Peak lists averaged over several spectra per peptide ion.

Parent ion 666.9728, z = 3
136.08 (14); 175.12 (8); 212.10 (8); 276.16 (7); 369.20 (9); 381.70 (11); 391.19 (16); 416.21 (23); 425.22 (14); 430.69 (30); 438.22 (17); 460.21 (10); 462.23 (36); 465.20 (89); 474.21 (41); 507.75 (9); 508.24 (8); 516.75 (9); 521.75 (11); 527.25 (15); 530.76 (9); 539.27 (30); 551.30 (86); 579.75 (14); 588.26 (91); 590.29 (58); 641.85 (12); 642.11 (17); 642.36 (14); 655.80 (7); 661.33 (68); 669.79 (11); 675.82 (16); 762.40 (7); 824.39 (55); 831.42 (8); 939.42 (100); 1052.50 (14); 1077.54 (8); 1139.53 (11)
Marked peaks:
136.08	imm Y
175.12	y1
212.10	int PN
276.16	b4-H3PO4++
369.20	b2
381.70	b6-H3PO4++
391.19	y3
425.22	b7-H3PO4++
430.69	b6++
438.22	b3-H3PO4
462.23	y4
465.20	b7-H2O++
474.21	b7++
521.75	b8-H2O++
527.25	int PNSLD
539.27	b9-H3PO4++
551.30	b4-H3PO4
579.75	b9-NH3++
588.26	b9++
590.29	y5
661.33	y6
669.79	b10++
675.82	y12++
762.40	b6-H3PO4
824.39	y7
939.42	y8
1052.50	y9
1077.54	b9-H3PO4
1139.53	y10
Assignment: [+144.1021]-SHS[+79.9663]LPNSLDYAQASER
Reliability: 0.80
Close rivals: [+144.1021]-S[+79.9663]HSLPNSLDYAQASER, probability 0.15
Taxon: Mus musculus

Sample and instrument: Sample from Mus musculus. Acquired with HCD fragmentation.